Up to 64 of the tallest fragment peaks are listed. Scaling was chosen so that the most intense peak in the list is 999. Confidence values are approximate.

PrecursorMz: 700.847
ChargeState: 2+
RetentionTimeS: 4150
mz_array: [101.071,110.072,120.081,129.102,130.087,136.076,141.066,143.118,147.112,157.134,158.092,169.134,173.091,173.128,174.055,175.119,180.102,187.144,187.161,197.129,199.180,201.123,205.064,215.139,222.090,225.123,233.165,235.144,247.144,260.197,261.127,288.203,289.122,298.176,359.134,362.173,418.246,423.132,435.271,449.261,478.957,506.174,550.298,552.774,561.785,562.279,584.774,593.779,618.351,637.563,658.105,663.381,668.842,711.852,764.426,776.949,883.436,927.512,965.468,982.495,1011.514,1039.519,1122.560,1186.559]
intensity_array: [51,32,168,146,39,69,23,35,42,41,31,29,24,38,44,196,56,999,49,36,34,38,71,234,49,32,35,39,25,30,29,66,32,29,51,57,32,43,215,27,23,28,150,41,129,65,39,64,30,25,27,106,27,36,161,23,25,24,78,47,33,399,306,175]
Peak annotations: Imm-F (120.08), y1-NH3 (158.09), y1 (175.12), a2 (187.14), b2-H2O (197.13), internal M[Oxidation]G (205.06), b2 (215.14), internal IM[Oxidation] (261.13), y2 (288.20), b3-CH4SO (298.18), b3 (362.17), y3-NH3 (418.25), internal M[Oxidation]GW[Dioxidation] (423.13), y3 (435.27), y4 (550.30), y9-CH4SO^2+ (561.79), y9-H2O^2+ (584.77), y9^2+ (593.78), y5 (663.38), y6 (764.43), y7-NH3 (965.47), y7 (982.50), y8 (1039.52), y9-CH4SO (1122.56), y9 (1186.56)
Candidate: TIM[Oxidation]GW[Dioxidation]TLDFLR
Confidence: 0.90
Modified residues: oxidation on M3 and dioxidation on W5
Formula: C63H97N15O19S
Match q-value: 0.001
Protein match: Apoptosis regulator BAX (Bax, Q07813)
Protein's organism: Mus musculus
Precursor neutral mass: 1399.679 Da
Order not fixed by the main ion series: T1-I2

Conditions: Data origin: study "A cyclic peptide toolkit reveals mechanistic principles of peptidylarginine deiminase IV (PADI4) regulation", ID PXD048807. Source species: Mus musculus. Recorded for this sample: strain: E14 mouse embryonic stem cells; material: cell lysate; genotype: stable expression of human PADI4; extract: cyclic peptide pull-down. Proteolysis was carried out with trypsin. MS instrument: Q Exactive | fragmentation: HCD.